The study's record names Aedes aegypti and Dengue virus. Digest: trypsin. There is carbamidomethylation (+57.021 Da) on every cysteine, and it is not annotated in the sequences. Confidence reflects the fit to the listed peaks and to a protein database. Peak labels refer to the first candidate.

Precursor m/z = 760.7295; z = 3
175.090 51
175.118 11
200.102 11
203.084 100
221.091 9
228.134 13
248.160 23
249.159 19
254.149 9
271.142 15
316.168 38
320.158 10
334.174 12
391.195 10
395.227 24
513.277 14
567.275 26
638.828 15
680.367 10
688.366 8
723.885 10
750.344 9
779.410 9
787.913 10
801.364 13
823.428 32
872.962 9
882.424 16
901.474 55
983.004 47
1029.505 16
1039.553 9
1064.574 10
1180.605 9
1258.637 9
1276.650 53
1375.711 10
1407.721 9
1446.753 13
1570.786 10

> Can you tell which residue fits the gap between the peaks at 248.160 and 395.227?
It works out to 147.067, which fits phenylalanine (F) (residue mass 147.068).

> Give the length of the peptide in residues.
Residues: 21.

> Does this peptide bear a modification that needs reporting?
No, none.

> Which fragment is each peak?
y2: 248.160
y3: 395.227
y5: 567.275
y9: 1064.574
y11: 1276.650
y11++: 638.828
y12: 1375.711
y12++: 688.366
y13: 1446.753
y13++: 723.885
y14++: 787.913
y15++: 823.428
y16++: 872.962
y17++: 901.474
y18++: 983.004
y19++: 1039.553
b2: 203.084
b3: 316.168
y11-H2O: 1258.637
a2: 175.090
internal AQ: 200.102
internal YG: 221.091
internal GVA: 228.134
internal AQA: 271.142
internal YGV: 320.158
internal IYG: 334.174
internal YGVA: 391.195

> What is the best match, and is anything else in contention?
1. MAIYGVAQAVPDREVIGDFTK, 99%

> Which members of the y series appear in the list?
y2, y3, y5, y9, y11, y12, y13, y14, y15, y16, y17, y18 and y19.